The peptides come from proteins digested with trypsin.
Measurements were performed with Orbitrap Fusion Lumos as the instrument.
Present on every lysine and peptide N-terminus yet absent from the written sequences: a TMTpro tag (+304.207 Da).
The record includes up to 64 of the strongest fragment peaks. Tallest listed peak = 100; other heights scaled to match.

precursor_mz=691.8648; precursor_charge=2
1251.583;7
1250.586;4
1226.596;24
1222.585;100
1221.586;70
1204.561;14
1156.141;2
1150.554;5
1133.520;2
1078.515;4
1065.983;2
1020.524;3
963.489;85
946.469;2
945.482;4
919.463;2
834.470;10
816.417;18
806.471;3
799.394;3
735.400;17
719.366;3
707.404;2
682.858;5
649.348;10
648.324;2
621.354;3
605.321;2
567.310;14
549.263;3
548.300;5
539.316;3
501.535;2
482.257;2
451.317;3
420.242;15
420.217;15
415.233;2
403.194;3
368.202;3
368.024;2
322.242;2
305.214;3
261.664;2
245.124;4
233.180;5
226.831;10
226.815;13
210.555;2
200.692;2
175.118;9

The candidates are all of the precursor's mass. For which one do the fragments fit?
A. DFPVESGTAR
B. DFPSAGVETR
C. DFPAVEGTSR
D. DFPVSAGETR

The answer is C. Matching the b and y ions to the spectrum gives 7 for A, 7 for B, 13 for C and 7 for D.

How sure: 0.99
Labelled peaks:
175.118,y_1+
245.124,y_2-NH3+
305.214,cleaved tag
403.194,y_4-NH3+
415.233,FPAV internal
420.217,y_4+
420.242,b_1+
482.257,y_9++
539.316,a_2+
549.263,y_5+
567.310,b_2+
648.324,y_6+
682.858,precursor-H2O++
707.404,a_4+
719.366,y_7+
735.400,b_4+
799.394,y_8-NH3+
806.471,a_5+
816.417,y_8+
834.470,b_5+
945.482,b_6-H2O+
946.469,y_9-NH3+
963.489,y_9+
1020.524,b_7+